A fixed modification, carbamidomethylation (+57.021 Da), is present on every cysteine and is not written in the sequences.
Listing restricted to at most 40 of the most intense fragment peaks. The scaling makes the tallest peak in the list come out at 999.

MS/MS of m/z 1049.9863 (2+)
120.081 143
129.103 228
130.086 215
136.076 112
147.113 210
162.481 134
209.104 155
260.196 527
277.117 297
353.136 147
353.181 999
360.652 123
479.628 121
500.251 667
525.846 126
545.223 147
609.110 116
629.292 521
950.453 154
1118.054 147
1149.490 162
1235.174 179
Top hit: (pyro)-QIQFEIAHAYYDMMDLK [0.90]
Theoretical neutral mass: 2097.9540 Da; Explained intensity: 75%; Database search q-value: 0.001; Taxon: Homo sapiens; Measured neutral mass: 2097.958 Da
Fragment matches: 147.113 -> y1, 260.196 -> y2, 1149.490 -> y9, 353.181 -> b3, 500.251 -> b4, 629.292 -> b5, 129.103 -> y1-H2O, 130.086 -> y1-NH3, 209.104 -> internal AH, 277.117 -> internal FE, 120.081 -> Imm-F, 136.076 -> Imm-Y

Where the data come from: The biological source of the sample is Homo sapiens. Protein cleavage by trypsin. Spectra were acquired on Q Exactive HF.